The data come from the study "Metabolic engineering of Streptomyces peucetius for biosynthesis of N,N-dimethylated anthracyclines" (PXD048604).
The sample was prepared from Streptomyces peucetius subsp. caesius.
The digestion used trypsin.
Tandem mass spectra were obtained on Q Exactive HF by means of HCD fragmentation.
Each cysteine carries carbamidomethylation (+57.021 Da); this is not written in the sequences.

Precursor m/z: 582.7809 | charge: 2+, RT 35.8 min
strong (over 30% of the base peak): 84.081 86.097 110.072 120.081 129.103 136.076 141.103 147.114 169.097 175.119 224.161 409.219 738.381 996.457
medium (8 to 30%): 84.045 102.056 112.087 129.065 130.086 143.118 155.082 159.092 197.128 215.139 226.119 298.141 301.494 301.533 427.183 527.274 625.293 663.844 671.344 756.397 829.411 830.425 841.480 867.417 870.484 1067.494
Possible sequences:
#1 PAEELTDSFR, probability 0.99
Mods: none
Mass error: +1.2 ppm
Intensity explained: 57%
Bonds covered: 7 of 9
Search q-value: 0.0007
Observed mass: 1163.547 Da
Specificity: one end was not made by the enzyme
Residues the ladder does not order: T6-D7, S8-F9
Peak annotations:
y1: 175.119
y3: 409.219
y5: 625.293
y6: 738.381
y7: 867.417
y8: 996.457
y9: 1067.494
b2: 169.097
b3: 298.141
b4: 427.183
a2: 141.103
internal LT-H2O: 197.128
internal LT: 215.139
imm(E-H2O): 84.045
imm(L/I): 86.097
imm(E): 102.056
imm(R-NH3): 112.087
imm(F): 120.081